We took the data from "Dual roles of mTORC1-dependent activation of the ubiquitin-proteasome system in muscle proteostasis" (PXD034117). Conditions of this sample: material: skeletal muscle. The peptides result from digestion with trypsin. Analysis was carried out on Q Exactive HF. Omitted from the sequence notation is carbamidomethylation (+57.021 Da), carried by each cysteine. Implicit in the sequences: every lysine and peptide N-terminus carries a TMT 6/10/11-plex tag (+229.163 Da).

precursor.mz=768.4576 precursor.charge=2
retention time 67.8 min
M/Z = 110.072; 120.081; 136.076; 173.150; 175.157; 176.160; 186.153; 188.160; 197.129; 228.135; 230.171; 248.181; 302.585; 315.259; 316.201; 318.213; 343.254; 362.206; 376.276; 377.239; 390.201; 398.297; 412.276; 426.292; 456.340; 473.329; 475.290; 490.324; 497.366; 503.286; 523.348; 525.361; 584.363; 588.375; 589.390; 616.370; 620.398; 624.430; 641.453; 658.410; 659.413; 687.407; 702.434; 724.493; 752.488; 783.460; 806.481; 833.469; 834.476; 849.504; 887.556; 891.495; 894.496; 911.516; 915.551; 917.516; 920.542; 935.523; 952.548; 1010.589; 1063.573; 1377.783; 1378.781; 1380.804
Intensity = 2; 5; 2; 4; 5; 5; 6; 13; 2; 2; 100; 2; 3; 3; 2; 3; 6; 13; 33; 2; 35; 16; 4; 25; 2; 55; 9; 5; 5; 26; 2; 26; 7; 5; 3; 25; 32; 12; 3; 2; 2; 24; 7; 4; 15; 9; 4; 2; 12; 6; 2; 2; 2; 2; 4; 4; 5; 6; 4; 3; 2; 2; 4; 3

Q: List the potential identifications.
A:
#1 CLLAFTQPK: 0.99

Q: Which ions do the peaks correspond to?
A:
376.276	y1
473.329	y2
702.434	y4
849.504	y5
920.542	y6
390.201	b1
503.286	b2
616.370	b3
687.407	b4
834.476	b5
935.523	b6
1063.573	b7
584.363	y3-NH3
917.516	b6-H2O
362.206	a1
475.290	a2
588.375	a3
659.413	a4
806.481	a5
120.081	imm F
230.171	tag ion

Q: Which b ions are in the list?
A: b1, b2, b3, b4, b5, b6 and b7.

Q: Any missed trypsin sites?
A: It has none.